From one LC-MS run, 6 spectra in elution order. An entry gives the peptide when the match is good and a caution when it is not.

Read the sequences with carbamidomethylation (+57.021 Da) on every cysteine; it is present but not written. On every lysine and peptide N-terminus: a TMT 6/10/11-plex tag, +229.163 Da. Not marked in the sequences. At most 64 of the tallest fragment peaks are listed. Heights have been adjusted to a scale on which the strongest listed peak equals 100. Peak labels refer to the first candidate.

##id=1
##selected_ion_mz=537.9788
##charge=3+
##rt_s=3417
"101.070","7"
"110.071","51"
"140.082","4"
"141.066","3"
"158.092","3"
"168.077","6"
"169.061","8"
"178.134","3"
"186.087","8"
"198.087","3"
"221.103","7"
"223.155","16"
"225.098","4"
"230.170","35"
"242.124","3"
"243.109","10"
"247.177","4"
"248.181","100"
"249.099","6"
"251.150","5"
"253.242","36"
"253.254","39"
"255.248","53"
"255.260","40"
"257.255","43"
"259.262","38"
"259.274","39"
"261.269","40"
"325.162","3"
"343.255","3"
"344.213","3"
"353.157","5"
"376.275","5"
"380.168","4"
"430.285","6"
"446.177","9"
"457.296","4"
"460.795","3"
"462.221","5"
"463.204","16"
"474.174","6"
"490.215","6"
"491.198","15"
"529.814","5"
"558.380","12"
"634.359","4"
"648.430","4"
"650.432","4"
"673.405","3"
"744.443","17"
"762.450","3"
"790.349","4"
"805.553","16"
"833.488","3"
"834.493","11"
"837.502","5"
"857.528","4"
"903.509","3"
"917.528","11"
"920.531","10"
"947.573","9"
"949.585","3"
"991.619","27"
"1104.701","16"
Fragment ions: no ion series assigned
Leading candidate: no reliable match

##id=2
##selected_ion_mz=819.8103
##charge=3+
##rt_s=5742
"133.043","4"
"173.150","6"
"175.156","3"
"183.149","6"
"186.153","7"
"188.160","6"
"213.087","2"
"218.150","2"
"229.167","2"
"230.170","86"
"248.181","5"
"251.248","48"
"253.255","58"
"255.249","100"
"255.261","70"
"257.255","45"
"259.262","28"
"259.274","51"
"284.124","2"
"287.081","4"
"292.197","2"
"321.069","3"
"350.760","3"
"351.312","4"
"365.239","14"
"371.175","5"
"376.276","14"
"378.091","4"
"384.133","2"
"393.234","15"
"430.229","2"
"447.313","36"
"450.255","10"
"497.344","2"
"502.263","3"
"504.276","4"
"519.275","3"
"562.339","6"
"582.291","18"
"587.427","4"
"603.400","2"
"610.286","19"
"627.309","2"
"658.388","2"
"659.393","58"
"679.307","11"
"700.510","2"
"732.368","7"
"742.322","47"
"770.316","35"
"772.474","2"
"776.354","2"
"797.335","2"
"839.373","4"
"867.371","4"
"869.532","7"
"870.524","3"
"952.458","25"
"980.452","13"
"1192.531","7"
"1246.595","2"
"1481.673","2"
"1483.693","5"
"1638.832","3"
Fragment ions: no ion series assigned
Leading candidate: unassigned
Seems to contain ions of: YGCCPIPDAK/2 at m/z 819.92, with y1 376.276, y2 447.313, b2 450.255, y3 562.339, b3 610.286, y4 659.393, b4 770.316, y5 772.474, b5 867.371, y6 869.532, b6 980.452, b8 1192.531

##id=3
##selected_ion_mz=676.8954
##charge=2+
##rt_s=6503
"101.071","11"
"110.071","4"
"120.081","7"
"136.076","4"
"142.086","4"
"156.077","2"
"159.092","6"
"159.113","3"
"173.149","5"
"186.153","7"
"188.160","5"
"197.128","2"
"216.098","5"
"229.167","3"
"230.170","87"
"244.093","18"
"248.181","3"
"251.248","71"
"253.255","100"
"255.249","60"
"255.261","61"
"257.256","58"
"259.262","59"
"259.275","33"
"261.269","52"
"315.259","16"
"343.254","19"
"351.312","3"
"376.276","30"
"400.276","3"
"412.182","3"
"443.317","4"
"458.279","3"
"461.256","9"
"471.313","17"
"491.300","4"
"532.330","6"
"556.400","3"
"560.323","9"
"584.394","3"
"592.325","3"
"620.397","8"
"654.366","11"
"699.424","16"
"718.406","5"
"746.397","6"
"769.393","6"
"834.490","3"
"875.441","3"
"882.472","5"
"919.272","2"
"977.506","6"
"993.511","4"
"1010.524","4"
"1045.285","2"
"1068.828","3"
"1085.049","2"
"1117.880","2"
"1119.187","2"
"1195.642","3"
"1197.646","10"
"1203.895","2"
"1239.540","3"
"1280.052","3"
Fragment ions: [(376.276, "y1"), (491.300, "y2"), (654.366, "y3"), (769.393, "y4"), (882.472, "y5"), (1010.524, "y6"), (343.254, "b1"), (471.313, "b2"), (584.394, "b3"), (699.424, "b4"), (977.506, "b6"), (993.511, "y6-NH3"), (315.259, "a1"), (443.317, "a2"), (556.400, "a3"), (101.071, "immonium Q"), (136.076, "immonium Y"), (230.170, "tag ion")]
Leading candidate: LQIDYDK (probable)

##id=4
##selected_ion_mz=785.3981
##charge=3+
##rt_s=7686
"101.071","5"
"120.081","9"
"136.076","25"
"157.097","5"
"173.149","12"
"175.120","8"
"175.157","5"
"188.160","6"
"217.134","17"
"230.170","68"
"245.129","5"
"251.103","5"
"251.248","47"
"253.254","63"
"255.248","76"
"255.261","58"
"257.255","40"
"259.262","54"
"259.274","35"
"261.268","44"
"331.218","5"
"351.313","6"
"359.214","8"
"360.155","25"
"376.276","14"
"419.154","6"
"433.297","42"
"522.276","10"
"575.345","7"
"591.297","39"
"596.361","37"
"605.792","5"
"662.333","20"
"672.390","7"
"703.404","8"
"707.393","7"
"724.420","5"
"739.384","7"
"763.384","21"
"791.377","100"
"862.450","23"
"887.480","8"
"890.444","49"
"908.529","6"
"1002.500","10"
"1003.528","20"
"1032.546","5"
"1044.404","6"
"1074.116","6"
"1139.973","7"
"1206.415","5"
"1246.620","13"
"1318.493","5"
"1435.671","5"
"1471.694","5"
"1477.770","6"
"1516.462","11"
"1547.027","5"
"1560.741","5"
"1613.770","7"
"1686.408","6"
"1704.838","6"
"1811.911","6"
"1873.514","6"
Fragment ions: no ion series assigned
Leading candidate: unknown

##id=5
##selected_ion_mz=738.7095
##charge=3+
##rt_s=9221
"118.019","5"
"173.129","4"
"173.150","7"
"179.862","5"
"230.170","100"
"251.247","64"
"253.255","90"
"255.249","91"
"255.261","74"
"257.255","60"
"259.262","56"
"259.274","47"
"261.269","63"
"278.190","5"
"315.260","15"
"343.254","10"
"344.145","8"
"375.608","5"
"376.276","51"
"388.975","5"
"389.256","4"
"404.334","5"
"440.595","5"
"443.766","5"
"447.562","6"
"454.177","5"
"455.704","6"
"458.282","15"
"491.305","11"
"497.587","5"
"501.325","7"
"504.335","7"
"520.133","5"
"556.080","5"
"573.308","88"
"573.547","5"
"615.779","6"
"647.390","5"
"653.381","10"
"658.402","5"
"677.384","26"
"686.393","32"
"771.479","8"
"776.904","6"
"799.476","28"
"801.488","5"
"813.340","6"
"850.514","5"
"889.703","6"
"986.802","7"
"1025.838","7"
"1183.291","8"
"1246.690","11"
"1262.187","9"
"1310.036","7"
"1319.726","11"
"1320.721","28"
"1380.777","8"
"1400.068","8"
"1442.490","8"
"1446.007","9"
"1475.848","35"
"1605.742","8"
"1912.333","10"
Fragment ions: no ion series assigned
Leading candidate: no confident match

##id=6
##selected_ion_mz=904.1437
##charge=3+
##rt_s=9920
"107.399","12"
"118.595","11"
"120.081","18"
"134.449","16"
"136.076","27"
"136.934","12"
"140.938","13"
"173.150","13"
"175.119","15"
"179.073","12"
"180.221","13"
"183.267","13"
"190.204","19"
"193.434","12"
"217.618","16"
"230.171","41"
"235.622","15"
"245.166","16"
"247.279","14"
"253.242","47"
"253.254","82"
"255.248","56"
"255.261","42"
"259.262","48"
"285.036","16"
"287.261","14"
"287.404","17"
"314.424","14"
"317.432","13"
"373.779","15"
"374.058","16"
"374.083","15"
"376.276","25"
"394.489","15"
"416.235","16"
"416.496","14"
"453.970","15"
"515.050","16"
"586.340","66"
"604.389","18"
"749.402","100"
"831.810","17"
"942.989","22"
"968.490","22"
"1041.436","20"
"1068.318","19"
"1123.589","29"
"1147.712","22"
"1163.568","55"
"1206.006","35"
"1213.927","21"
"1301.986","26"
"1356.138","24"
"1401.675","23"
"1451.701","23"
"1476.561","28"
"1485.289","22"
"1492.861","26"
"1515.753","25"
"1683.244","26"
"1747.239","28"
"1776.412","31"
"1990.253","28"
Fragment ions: [(376.276, "y1"), (604.389, "y3"), (416.235, "b2"), (586.340, "b4"), (749.402, "b5"), (1163.568, "b9"), (120.081, "immonium F"), (136.076, "immonium Y"), (230.171, "tag ion")]
Leading candidate: GEVAYIDGEVVLNPGFGCDIK (likely)

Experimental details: Material from Mytilus galloprovincialis was analysed. Conditions of this sample: material: oocytes; multiplexed conditions: seawater control, DMSO 1.5 M, ethylene glycol 1.5 M, each cryoprotectant with flash freezing or monitored slow freezing; fraction: 4. The digesting enzyme was trypsin. Data were collected on LTQ Orbitrap Elite.